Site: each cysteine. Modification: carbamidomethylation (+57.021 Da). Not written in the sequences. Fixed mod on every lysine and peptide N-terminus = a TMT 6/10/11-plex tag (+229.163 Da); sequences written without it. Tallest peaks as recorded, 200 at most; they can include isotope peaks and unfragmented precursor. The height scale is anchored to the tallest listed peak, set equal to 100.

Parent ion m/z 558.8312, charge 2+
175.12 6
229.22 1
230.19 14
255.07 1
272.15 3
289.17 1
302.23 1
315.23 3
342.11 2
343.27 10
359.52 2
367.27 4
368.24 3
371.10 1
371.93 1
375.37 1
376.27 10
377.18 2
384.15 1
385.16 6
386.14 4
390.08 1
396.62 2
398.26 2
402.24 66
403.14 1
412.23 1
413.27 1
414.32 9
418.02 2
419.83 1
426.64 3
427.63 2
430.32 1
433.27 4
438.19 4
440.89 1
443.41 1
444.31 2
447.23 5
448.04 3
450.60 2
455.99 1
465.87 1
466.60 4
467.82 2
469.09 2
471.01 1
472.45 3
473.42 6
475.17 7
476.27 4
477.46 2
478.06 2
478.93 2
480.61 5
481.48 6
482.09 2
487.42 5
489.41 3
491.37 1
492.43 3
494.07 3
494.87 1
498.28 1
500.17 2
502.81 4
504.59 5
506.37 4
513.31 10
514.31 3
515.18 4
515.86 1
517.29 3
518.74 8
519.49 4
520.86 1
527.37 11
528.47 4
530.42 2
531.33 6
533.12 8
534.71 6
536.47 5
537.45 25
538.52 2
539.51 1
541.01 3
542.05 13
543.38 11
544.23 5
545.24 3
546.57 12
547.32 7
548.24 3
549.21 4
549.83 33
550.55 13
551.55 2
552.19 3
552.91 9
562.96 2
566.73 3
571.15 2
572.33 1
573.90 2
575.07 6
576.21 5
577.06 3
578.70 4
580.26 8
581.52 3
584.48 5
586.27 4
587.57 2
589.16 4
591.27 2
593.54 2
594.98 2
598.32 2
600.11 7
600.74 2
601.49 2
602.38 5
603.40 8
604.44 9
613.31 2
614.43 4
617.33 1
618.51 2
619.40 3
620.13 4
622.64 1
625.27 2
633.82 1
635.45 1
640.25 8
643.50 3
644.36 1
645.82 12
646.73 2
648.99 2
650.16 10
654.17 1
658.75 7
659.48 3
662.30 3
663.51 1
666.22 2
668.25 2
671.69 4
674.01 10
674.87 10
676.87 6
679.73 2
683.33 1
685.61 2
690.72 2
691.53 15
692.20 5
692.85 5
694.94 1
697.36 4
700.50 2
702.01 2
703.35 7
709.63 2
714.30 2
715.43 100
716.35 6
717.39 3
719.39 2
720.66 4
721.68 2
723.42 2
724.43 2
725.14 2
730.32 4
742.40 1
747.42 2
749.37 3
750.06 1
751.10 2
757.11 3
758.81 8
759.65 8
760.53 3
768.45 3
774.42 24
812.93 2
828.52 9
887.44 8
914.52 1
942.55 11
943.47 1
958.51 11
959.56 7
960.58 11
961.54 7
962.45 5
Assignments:
y1 +R: 175.12
y3 +LN: 402.24
y4 +D: 517.29
y5 +S: 604.44
y6 +V: 703.35
y7 +A: 774.42
b1 +L: 343.27
b2 +A: 414.32
b3 +V: 513.31
b5 +SD: 715.43
b6 +L: 828.52
b7 +N: 942.55
y2-NH3: 272.15
y5-H2O: 586.27
a1: 315.23
parent-H2O^2: 549.83
y3 isotope: 403.14
b3 isotope: 514.31
b5 isotope: 716.35
b7 isotope: 943.47
Proposed peptide: LAVSDLNR
ID confidence: 99%
Modifications: only the fixed ones
Elemental formula: C45[13C]4H86N13[15N]O15
Calculated mass: 1115.6502 Da
Error: -2.1 ppm
Share of listed intensity explained: 31%
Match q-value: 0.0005
Protein: Pyruvate carboxylase, mitochondrial (Pc, P52873)
Protein's organism: Rattus norvegicus
Cleavage: one end was not made by the enzyme

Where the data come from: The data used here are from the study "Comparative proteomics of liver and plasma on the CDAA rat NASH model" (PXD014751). The origin of the sample is Rattus norvegicus. The sample: strain: Han Wistar (RjHan:WI); time: 12 weeks on diet; diet: CDAA and CSAA animals mixed in one TMT plex. Protease: trypsin. Instrument: Orbitrap Fusion Lumos, CID. Fragment tolerance: 0.5 m/z.